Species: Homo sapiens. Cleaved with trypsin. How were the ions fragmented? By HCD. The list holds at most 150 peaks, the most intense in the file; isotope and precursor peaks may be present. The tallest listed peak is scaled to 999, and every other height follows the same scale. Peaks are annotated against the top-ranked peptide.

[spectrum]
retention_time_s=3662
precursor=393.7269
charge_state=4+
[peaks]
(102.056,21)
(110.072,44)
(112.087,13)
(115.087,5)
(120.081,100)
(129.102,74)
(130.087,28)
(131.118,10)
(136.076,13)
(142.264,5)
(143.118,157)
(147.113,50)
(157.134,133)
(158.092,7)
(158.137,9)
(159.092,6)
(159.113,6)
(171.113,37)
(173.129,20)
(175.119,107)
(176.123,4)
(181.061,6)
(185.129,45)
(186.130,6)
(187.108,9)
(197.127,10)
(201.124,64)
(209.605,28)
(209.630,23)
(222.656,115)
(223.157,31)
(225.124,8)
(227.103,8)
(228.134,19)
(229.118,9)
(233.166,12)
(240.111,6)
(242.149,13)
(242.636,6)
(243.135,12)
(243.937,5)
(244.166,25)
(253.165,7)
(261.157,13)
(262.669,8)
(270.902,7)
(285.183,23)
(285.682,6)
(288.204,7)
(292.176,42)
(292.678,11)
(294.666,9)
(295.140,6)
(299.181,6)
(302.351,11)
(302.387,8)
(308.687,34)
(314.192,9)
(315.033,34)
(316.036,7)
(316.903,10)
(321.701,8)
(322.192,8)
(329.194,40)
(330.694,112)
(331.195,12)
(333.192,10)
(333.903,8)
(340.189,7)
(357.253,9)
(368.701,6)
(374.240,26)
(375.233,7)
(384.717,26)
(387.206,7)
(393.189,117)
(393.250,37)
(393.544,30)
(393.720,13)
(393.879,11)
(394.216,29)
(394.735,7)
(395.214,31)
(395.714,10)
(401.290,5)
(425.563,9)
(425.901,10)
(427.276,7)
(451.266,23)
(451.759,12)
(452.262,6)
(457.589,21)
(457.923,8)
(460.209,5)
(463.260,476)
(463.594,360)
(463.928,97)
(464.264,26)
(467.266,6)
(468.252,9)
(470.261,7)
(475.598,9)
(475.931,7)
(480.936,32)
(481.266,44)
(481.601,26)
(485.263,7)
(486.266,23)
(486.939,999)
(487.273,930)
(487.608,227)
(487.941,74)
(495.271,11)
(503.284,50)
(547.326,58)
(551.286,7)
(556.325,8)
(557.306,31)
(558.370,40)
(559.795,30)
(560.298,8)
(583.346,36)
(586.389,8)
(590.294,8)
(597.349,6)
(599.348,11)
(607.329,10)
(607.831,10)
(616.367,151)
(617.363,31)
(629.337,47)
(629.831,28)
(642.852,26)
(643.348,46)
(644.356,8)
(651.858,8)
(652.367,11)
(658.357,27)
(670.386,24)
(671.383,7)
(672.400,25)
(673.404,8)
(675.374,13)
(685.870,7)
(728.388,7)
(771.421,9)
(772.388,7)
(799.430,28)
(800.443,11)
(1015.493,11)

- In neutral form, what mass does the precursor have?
  First m/z − 1.00728, then × 4: 1570.878 Da.

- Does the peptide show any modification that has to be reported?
  No, nothing to report.

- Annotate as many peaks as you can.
  imm E (102.056), imm R-NH3 (112.087), a2 (157.134), y1-NH3 (158.092), a2 iso1 (158.137), int SI-CO (173.129), y1 (175.119), y1 iso1 (176.123), b2 (185.129), b2 iso1 (186.130), int SI (201.124), y3++ (222.656), y3++ iso1 (223.157), int IE-H2O (225.124), int IE (243.135), y2-NH3 (314.192), y5++ (330.694), y5++ iso1 (331.195), y10+++ (425.563), y10+++ iso1 (425.901), y3-NH3 (427.276), y7++ (451.759), y7++ iso1 (452.262), y11+++ (463.260), y11+++ iso1 (463.594), y11+++ iso2 (463.928), y11+++ iso3 (464.264), y8-H2O++ (486.266), y12+++ (486.939), y12+++ iso1 (487.273), y12+++ iso2 (487.608), y12+++ iso3 (487.941), y8++ (495.271), y9-NH3++ (551.286), y4-NH3 (556.325), y9++ (559.795), y9++ iso1 (560.298), y10-NH3++ (629.337), y5-NH3 (643.348), y5-NH3 iso1 (644.356), b6 (670.386), b6 iso1 (671.383), y11-NH3++ (685.870), y6-NH3 (772.388)

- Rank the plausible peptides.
  LAIRESIESEIRR
Estimated probability: 0.99

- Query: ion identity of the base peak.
  The annotation at m/z 486.939 is y12+++, which stands for the last 12 residues (AIRESIESEIRR), charge 3+.

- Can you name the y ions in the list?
  y1, y3, y5, y7, y8, y9, y10, y11 and y12.

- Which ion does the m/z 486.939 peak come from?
  m/z 486.939 is identified as y12+++, representing the last 12 residues (AIRESIESEIRR), charge 3+.

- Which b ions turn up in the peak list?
  b2 and b6.